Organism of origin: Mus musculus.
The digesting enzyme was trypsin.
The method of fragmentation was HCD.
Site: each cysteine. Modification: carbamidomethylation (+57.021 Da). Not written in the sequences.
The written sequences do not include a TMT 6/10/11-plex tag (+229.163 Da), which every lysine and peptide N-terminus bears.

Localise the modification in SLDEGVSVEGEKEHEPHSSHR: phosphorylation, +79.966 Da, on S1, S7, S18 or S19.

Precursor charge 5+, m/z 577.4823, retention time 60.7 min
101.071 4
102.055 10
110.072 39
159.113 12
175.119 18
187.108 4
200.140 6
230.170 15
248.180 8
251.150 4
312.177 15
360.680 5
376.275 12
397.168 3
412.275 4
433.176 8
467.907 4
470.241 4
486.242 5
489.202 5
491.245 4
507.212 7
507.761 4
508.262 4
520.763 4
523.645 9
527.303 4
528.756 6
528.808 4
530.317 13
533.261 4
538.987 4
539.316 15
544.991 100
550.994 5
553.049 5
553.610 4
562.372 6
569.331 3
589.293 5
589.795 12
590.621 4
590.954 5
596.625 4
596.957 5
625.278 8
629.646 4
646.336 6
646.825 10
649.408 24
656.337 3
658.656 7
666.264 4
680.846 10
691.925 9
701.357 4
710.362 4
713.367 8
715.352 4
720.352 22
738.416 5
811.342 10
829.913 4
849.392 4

The ions b3 at 625.278, y15+++ at 658.656 and b5 at 811.342 fit S1 and not S7. S1, not S18, is consistent with b3 at 625.278, y6 at 720.352 and b5 at 811.342. A fit to b3 at 625.278, y6 at 720.352 and b5 at 811.342 is obtained with S1 and not with S19. The site of modification is S1; the peptide is S(ph)LDEGVSVEGEKEHEPHSSHR.

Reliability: secure
What each peak is: 110.072: imm(H), 720.352: y6, 175.119: y1, 230.170: tag ion, 312.177: y2, 811.342: b5, 102.055: imm(E), 713.367: b5-H3PO4, 625.278: b3, 658.656: y15+++, 596.957: y13+++ isotope, 486.242: y4, 360.680: y6++, 527.303: b3-H3PO4, 412.275: b2-H3PO4, 849.392: y7, 553.610: y12+++, 596.625: y13+++, 629.646: y14+++, 829.913: y12++, 656.337: b4-H3PO4, 397.168: b1